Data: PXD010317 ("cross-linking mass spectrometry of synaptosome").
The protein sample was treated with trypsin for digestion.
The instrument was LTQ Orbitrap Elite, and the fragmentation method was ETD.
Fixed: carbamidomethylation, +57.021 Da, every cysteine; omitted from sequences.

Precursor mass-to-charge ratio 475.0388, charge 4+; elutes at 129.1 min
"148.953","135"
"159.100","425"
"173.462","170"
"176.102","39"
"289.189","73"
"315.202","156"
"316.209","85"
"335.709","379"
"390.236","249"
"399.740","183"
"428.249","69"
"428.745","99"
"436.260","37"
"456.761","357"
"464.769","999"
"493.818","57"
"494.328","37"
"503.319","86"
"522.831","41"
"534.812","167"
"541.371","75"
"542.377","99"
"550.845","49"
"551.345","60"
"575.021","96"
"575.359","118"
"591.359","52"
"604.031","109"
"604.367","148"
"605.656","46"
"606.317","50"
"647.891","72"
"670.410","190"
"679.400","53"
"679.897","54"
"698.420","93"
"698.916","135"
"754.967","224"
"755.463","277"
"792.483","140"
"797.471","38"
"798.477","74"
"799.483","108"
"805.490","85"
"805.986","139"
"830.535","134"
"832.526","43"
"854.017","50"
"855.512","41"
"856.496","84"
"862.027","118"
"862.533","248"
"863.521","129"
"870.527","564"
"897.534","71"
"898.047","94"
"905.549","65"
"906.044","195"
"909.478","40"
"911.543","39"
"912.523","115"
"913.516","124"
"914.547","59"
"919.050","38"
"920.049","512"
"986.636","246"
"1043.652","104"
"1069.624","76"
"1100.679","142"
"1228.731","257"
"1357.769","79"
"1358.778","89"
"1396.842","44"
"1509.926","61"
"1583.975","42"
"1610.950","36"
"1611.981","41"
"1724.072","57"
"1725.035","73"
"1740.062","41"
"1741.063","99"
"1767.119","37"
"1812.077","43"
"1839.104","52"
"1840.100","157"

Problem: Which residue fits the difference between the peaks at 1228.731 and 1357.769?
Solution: Gap: 129.038 | Match: glutamate (E) | Residue mass: 129.043

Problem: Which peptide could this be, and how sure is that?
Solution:
- ASLTLTLLRGGQELIRR, probability 0.99

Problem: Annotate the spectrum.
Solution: 159.100 = z1 | 176.102 = c2 | 289.189 = c3 | 315.202 = z2 | 316.209 = z2+H | 335.709 = z5^2 | 390.236 = c4 | 399.740 = z6^2 | 428.249 = z7^2 | 456.761 = z8^2 | 493.818 = c9^2 | 503.319 = c5 | 534.812 = z9^2 | 541.371 = z4 | 542.377 = z4+H | 550.845 = c11^2 | 551.345 = c11^2 M+1 | 575.021 = z15^3 | 575.359 = z15^3 M+1 | 591.359 = z10^2 | 604.031 = z16^3 | 604.367 = c6 | 647.891 = z11^2 | 670.410 = z5 | 679.400 = c13^2 | 679.897 = c13^2 M+1 | 698.420 = z12^2 | 698.916 = z12^2 M+1 | 754.967 = z13^2 | 755.463 = z13^2 M+1 | 792.483 = c15^2 | 798.477 = z6 | 799.483 = z6+H | 805.490 = z14^2 | 805.986 = z14^2 M+1 | 830.535 = c8 | 856.496 = z7+H | 862.027 = z15^2 | 870.527 = c16^2 | 905.549 = z16^2 | 912.523 = z8 | 986.636 = c9 | 1043.652 = c10 | 1069.624 = z9+H | 1100.679 = c11 | 1228.731 = c12 | 1357.769 = c13 | 1358.778 = c13 M+1 | 1396.842 = z12+H | 1509.926 = z13+H | 1583.975 = c15 | 1740.062 = c16

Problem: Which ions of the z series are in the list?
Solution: z1, z2, z4, z5, z6, z7, z8, z9, z10, z11, z12, z13, z14, z15 and z16.

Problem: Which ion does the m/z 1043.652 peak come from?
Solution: The signal at m/z 1043.652 is annotated c10: the first 10 residues (ASLTLTLLRG), charge 1+.

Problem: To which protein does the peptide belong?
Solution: Intercellular adhesion molecule 5 (Icam5, Q60625), residues 151 to 167.